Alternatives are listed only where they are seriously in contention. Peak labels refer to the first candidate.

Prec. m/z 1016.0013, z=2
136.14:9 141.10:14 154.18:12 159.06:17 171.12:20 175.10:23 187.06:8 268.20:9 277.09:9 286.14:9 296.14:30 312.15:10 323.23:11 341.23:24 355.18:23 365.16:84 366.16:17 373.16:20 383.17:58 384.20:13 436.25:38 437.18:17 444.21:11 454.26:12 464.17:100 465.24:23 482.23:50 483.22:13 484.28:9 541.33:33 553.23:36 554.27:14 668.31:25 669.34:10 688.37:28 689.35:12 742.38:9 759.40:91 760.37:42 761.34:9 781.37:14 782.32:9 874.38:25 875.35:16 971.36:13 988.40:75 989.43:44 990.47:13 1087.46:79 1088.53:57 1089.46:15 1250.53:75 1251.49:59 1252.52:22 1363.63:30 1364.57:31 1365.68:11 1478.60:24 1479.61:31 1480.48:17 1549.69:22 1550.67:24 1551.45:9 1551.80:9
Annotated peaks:
* 175.10 = y1 +R
* 312.15 = y2 +H
* 541.33 = y5 +GTA
* 688.37 = y6 +F
* 759.40 = y7 +A
* 874.38 = y8 +D
* 988.40 = y9 +N
* 1087.46 = y10 +V
* 1250.53 = y11 +Y
* 1363.63 = y12 +L
* 1478.60 = y13 +D
* 1549.69 = y14 +A
* 296.14 = b3 +[Gln->pyro-Glu]-QLA
* 482.23 = b5 +SV
* 553.23 = b6 +A
* 668.31 = b7 +D
* 781.37 = b8 +L
* 742.38 = y7-NH3
* 971.36 = y9-NH3
* 464.17 = b5-H2O
* 268.20 = a3
* 355.18 = a4
* 454.26 = a5
* 365.16 = b4-H2O or y3-H2O
* 383.17 = y3 or b4
* 136.14 = Imm-Y
* 483.22 = b5 M+1
* 554.27 = b6 M+1
* 669.34 = b7 M+1
* 689.35 = y6 M+1
* 760.37 = y7 M+1
* 782.32 = b8 M+1
* 875.35 = y8 M+1
* 989.43 = y9 M+1
* 1088.53 = y10 M+1
* 1251.49 = y11 M+1
* 1364.57 = y12 M+1
* 1550.67 = y14 M+1
Interpretation: [Gln->pyro-Glu]-QLASVADLYVNDAFGTAHR
Certainty: 99%
Chemical formula: C90H135N25O29
Calculated monoisotopic mass: 2029.9858 Da
Precursor mass error: +1.1 ppm
Backbone bonds with an ion: 13 of 18
Species: Trichodesmium erythraeum
Precursor neutral mass: 2029.988 Da
Order not fixed by the main ion series: Q1-A3, S4-V5, G15-A17

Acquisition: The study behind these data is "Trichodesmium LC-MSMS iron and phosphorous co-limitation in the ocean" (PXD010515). The sample derives from Trichodesmium erythraeum IMS101. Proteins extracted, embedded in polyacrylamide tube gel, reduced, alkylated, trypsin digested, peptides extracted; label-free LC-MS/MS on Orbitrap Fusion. Experimental condition: strain: IMS101. The protease used was trypsin. Spectra were acquired on Orbitrap Fusion. Fragment tolerance: 0.5 m/z.